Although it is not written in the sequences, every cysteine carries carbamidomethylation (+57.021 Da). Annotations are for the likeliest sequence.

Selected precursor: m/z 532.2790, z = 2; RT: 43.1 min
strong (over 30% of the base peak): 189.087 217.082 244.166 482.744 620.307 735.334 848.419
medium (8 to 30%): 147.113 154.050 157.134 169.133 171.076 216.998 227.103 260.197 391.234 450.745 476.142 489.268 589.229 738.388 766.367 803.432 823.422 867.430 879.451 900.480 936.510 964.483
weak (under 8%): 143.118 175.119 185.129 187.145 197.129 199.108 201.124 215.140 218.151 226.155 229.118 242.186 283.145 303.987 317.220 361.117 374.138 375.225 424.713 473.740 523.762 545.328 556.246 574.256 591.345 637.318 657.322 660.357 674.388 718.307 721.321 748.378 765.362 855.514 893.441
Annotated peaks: y8(2+) at 482.744, y2 at 244.166, y1 at 147.113, y8-CH4SO(2+) at 450.745, y7 at 867.430, y8 at 964.483, y6 at 738.388, y3 at 391.234, y7-CH4SO at 803.432, y8-CH4SO at 900.480, a2 at 169.133, b2 at 197.129, PEM[Oxidation]TVF internal at 721.321, PEM[Oxidation] internal at 374.138, y2-H2O at 226.155, b5 at 574.256, b5-H2O at 556.246, y5 at 591.345, y6-CH4SO at 674.388, p-NH3(2+) at 523.762, y8-H2O(2+) at 473.740
Proposed sequence: VPEM[Oxidation]TVFPK
P(correct): 99%
Not ruled out: none
Modifications: oxidation on M4; Calculated monoisotopic mass: 1062.5420 Da; Precursor error: +1.4 ppm; Bond coverage: 8 of 8; Source protein: DQA protein (DQA, Q95109); Residues: 112-120; Order not fixed by the main ion series: none
Looks chimeric with: SEIDMNDIK (2+), giving b2 at 217.082, y2 at 260.197, y3 at 375.225, y4 at 489.268, y5 at 620.307, y6 at 735.334, y7 at 848.419

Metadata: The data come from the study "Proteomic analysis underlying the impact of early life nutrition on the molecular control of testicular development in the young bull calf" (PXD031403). Organism of origin: Bos taurus. Experimental condition: material: testes parenchyma. For digestion, trypsin was used. Fragment spectra were generated by HCD and measured on Q Exactive.